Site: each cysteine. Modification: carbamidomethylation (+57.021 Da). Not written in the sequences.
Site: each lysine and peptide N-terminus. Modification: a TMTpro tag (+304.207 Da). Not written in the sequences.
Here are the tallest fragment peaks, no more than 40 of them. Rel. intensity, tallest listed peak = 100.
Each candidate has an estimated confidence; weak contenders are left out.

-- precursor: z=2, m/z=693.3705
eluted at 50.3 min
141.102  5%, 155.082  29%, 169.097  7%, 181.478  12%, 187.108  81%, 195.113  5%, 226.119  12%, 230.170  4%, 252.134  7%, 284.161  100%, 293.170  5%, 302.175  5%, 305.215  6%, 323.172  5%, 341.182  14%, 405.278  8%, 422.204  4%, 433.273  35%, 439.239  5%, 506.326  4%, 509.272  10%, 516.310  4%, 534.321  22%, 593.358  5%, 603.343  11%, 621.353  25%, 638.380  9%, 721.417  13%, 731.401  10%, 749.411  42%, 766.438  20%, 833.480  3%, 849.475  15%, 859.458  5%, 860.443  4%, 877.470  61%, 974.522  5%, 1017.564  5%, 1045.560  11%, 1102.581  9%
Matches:
#1 QTSQQPAGPPA 0.99
Share of listed intensity explained: 89%
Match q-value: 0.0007
Stretches of unproven order: P10-A11
Marked peaks:
284.161 y3
187.108 y2
877.470 b5
749.411 b4
433.273 b1
155.082 int. GP
621.353 b3
534.321 b2
849.475 a5
341.182 y4
721.417 a4
226.119 int. QP
603.343 b3-H2O
1045.560 b7
509.272 y6
731.401 b4-H2O
1102.581 b8
405.278 a1
169.097 y2-H2O
252.134 int. GPP
305.215 intact tag
1017.564 a7
974.522 b6
859.458 b5-H2O
195.113 int. PP
323.172 y4-H2O
593.358 a3
860.443 b5-NH3
516.310 b2-H2O
506.326 a2

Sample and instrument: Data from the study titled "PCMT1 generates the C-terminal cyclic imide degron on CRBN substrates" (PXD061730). Species listed for the study: Homo sapiens and Mus musculus. Experimental condition: run type: fraction series; material: hippocampus; tmt channels: wild type and Crbn knockout mice (4 each); fraction: 7. Enzyme used for proteolysis: trypsin. Instrument: Orbitrap Eclipse (fragmentation by HCD).